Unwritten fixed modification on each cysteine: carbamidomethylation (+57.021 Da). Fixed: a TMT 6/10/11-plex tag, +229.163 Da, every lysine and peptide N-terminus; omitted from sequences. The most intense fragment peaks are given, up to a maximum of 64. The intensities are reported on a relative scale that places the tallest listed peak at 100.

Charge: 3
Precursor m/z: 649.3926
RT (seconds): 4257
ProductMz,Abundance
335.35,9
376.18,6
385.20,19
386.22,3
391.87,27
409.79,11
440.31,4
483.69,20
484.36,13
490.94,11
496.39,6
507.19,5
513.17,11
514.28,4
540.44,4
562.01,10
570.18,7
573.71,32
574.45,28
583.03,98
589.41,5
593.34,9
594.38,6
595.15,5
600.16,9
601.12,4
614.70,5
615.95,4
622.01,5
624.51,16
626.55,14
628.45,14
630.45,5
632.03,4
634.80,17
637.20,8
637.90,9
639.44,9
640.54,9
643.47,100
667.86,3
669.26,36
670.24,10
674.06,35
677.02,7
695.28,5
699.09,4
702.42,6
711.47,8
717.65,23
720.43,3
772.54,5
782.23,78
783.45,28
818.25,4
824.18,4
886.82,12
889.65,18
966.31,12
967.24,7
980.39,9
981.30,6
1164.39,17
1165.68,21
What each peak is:
385.20 → y3
513.17 → y4
600.16 → y5
699.09 → y6
966.31 → y9
483.69 → y9++
1164.39 → y11
583.03 → y11++
639.44 → y12++
570.18 → b4
669.26 → b5
782.23 → b6
980.39 → b8
490.94 → b8++
624.51 → b11++
674.06 → b12++
717.65 → b13++
886.82 → b16++
573.71 → y11-H2O++
643.47 → precursor-H2O+++
386.22 → y3 isotope
514.28 → y4 isotope
601.12 → y5 isotope
670.24 → b5 isotope
967.24 → y9 isotope
981.30 → b8 isotope
Peptide call: TPAAVLPTPVAVSQPIR
How sure: 0.99
Could also be: -
Chemical formula: C86[13C]4H153N22[15N]O24; Theoretical neutral mass: 1945.1563 Da; Species: Mus musculus

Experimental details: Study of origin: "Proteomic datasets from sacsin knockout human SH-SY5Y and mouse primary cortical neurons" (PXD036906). The sample comes from Mus musculus. The protease used was trypsin. The spectra were recorded with CID fragmentation. Expect fragment mass errors of up to 0.5 m/z.